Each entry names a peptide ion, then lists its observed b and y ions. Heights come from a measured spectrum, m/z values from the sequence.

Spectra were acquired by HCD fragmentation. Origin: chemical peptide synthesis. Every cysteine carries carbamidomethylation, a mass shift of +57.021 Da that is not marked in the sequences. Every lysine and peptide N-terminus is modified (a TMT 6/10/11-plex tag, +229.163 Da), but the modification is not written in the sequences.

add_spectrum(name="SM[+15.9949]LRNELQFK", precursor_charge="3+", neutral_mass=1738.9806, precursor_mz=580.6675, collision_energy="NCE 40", data=[(262.176, 2, "y2++"), (317.202, 28, "b1"), (326.205, 2, "y3++"), (367.215, 10, "b4++"), (376.276, 80, "y1"), (464.238, 13, "b2"), (488.758, 7, "b6++"), (523.344, 100, "y2"), (577.322, 35, "b3"), (582.340, 14, "y7++"), (638.882, 27, "y8++"), (651.403, 80, "y3"), (764.487, 41, "y4"), (893.529, 14, "y5"), (1007.572, 22, "y6")])

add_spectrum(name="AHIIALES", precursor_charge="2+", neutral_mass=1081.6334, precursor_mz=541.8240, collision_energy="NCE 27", data=[(235.092, 6, "y2"), (301.207, 4, "b1"), (332.721, 17, "b4++"), (348.177, 3, "y3"), (368.239, 100, "b5++"), (419.214, 2, "y4"), (424.781, 23, "b6++"), (438.266, 8, "b2"), (489.303, 35, "b7++"), (551.350, 12, "b3"), (664.434, 13, "b4"), (735.471, 17, "b5"), (848.556, 9, "b6")])

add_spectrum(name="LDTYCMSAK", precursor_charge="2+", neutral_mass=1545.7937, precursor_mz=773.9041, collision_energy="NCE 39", data=[(343.254, 36, "b1"), (376.276, 64, "y1"), (447.313, 27, "y2"), (458.281, 100, "b2"), (534.345, 32, "y3"), (559.329, 26, "b3"), (665.385, 21, "y4"), (722.392, 20, "b4"), (825.416, 21, "y5"), (882.423, 26, "b5"), (988.479, 12, "y6"), (1013.463, 11, "b6"), (1089.527, 14, "y7"), (1100.495, 9, "b7"), (1171.532, 4, "b8"), (1204.554, 9, "y8")])

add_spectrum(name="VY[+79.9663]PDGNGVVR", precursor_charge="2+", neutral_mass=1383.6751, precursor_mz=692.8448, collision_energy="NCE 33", data=[(175.119, 39, "y1"), (274.187, 6, "y2"), (329.239, 24, "b1"), (373.256, 3, "y3"), (430.277, 100, "y4"), (572.268, 27, "b2"), (601.342, 21, "y6"), (784.348, 70, "b4"), (813.421, 3, "y8"), (841.369, 5, "b5"), (955.412, 4, "b6"), (1012.434, 2, "b7"), (1056.451, 1, "y9"), (1111.502, 2, "b8")])

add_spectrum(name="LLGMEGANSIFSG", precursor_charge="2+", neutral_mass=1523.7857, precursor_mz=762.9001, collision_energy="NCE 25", data=[(163.071, 16, "y2"), (310.140, 84, "y3"), (644.400, 18, "b4"), (773.443, 34, "b5"), (830.464, 18, "b6"), (901.501, 76, "b7"), (1015.544, 21, "b8"), (1102.576, 71, "b9"), (1215.661, 100, "b10")])

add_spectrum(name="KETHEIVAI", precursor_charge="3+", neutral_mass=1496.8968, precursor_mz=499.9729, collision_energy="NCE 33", data=[(132.102, 10, "y1"), (203.139, 13, "y2"), (302.207, 1, "y3"), (358.739, 2, "b2++"), (409.263, 2, "b3++"), (477.792, 26, "b4++"), (542.314, 100, "b5++"), (598.856, 46, "b6++"), (648.390, 15, "b7++"), (683.908, 6, "b8++")])

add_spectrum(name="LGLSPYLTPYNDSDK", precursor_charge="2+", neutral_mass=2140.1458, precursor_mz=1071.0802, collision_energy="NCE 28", data=[(343.254, 24, "b1"), (376.276, 94, "y1"), (400.276, 14, "b2"), (491.303, 6, "y2"), (513.360, 54, "b3"), (578.335, 66, "y3"), (600.392, 100, "b4"), (693.362, 9, "y4"), (771.388, 6, "y11++"), (807.405, 11, "y5"), (814.904, 5, "y12++"), (860.508, 21, "b6"), (899.957, 4, "y14++"), (970.468, 4, "y6"), (973.592, 45, "b7"), (1067.521, 99, "y7"), (1074.640, 71, "b8"), (1168.568, 40, "y8"), (1281.652, 13, "y9"), (1334.756, 5, "b10"), (1444.716, 4, "y10"), (1448.799, 3, "b11"), (1541.769, 43, "y11"), (1563.826, 22, "b12"), (1628.801, 15, "y12")])

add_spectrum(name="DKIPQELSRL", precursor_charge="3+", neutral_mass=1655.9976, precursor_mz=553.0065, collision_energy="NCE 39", data=[(132.102, 7, "y1"), (345.197, 48, "b1"), (351.731, 79, "b2++"), (375.235, 21, "y3"), (408.273, 100, "b3++"), (421.740, 7, "y7++"), (456.800, 7, "b4++"), (488.319, 24, "y4"), (520.829, 45, "b5++"), (585.350, 86, "b6++"), (617.362, 10, "y5"), (641.892, 24, "b7++"), (656.911, 21, "y9++"), (685.408, 28, "b8++"), (702.455, 10, "b2"), (745.420, 14, "y6"), (815.539, 7, "b3"), (842.473, 76, "y7"), (955.557, 10, "y8")])

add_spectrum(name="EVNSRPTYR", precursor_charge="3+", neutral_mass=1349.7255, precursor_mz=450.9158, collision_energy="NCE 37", data=[(175.119, 43, "y1"), (268.645, 12, "y4++"), (338.182, 11, "y2"), (346.696, 2, "y5++"), (359.213, 36, "b1"), (390.212, 5, "y6++"), (408.232, 19, "b5++"), (439.230, 17, "y3"), (447.233, 3, "y7++"), (458.281, 30, "b2"), (496.767, 25, "y8++"), (507.283, 16, "b7++"), (536.283, 100, "y4"), (572.324, 31, "b3"), (588.814, 13, "b8++"), (659.356, 21, "b4")])

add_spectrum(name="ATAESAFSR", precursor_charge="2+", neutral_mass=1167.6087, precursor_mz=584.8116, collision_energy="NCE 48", data=[(175.119, 100, "y1"), (262.151, 19, "y2"), (301.207, 47, "b1"), (384.188, 2, "y7++"), (402.255, 43, "b2"), (409.219, 10, "y3"), (473.292, 48, "b3"), (480.257, 11, "y4"), (567.289, 38, "y5"), (602.335, 73, "b4"), (689.367, 72, "b5"), (696.331, 5, "y6"), (760.404, 24, "b6"), (767.368, 10, "y7"), (868.416, 9, "y8"), (907.472, 2, "b7")])

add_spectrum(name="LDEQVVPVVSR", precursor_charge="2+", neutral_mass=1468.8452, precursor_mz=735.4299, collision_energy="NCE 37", data=[(175.119, 52, "y1"), (262.151, 12, "y2"), (343.254, 29, "b1"), (361.219, 9, "y3"), (458.281, 69, "b2"), (460.288, 3, "y4"), (557.341, 50, "y5"), (587.324, 30, "b3"), (656.409, 20, "y6"), (715.382, 86, "b4"), (755.477, 18, "y7"), (814.451, 100, "b5"), (883.536, 32, "y8"), (913.519, 83, "b6"), (1010.572, 3, "b7"), (1012.579, 72, "y9"), (1109.640, 12, "b8"), (1127.605, 45, "y10"), (1208.709, 2, "b9")])